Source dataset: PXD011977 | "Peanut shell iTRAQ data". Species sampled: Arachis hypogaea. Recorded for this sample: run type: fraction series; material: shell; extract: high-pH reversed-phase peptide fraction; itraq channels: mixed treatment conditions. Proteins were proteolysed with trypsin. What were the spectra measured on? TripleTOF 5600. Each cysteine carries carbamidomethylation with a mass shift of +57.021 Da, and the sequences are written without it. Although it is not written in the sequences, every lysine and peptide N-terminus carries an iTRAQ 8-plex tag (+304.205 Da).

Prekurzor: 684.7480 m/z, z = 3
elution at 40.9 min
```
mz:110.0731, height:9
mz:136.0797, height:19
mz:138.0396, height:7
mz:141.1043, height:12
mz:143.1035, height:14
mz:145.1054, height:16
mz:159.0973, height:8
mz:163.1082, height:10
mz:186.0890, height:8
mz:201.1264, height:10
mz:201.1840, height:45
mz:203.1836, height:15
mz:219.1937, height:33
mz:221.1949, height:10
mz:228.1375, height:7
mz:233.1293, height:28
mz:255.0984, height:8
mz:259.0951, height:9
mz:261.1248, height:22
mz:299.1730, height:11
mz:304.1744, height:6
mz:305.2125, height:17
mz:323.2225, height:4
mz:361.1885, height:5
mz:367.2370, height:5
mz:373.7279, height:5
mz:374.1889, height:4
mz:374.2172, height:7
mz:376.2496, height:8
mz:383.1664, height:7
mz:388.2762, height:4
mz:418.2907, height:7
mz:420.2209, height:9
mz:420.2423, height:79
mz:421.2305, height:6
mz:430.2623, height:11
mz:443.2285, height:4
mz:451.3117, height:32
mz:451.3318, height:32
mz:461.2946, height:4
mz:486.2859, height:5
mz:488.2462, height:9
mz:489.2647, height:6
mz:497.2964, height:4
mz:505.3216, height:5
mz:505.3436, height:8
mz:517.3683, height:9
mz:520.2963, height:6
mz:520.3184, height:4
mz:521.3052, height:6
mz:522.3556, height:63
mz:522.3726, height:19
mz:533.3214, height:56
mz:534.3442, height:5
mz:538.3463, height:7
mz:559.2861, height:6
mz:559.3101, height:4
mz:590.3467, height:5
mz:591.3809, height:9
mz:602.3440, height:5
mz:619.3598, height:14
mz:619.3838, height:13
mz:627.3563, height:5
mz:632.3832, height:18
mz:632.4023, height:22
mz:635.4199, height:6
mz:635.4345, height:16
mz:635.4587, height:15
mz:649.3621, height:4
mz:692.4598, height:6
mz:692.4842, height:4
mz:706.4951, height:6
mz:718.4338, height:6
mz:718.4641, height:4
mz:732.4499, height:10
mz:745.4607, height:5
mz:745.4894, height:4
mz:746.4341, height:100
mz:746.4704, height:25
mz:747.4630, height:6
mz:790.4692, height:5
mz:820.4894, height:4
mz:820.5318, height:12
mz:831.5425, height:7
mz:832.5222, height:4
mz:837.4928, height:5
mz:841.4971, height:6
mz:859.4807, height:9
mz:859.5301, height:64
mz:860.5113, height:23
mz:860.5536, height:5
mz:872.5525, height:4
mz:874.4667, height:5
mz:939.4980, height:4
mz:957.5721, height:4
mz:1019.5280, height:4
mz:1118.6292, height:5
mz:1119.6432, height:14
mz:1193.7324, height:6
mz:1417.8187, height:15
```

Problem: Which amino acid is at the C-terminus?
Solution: Lysine, symbol K.

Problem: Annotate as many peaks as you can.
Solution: 451.3117: y1 +K, 522.3556: y2 +A, 635.4345: y3 +I, 820.5318: y5 +NA, 1193.7324: y8 +PYI, 420.2423: b1 +D, 533.3214: b2 +I, 632.3832: b3 +V, 746.4341: b4 +N, 859.5301: b5 +L, 1119.6432: b7 +PY, 1417.8187: b10 +INA, 841.4971: b5-H2O, 505.3216: a2, 299.1730: internal INA, 559.2861: internal PYINA, 305.2125: whole tag

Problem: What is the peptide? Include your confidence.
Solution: {"DIVNLPYINAIAK": "very strong, 99%"}

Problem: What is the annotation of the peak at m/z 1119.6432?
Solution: At m/z 1119.6432 the ion is b7, which denotes the first 7 residues (DIVNLPY), charge 1+.

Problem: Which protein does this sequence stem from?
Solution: Flavonoid 3'-monooxygenase (Ahy_B09g095915, A0A444XH27), residues 380 to 392 (other genes whose proteins hold it: 1).

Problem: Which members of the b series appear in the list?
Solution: b1, b2, b3, b4, b5, b7 and b10.

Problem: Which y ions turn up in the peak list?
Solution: y1, y2, y3, y5 and y8.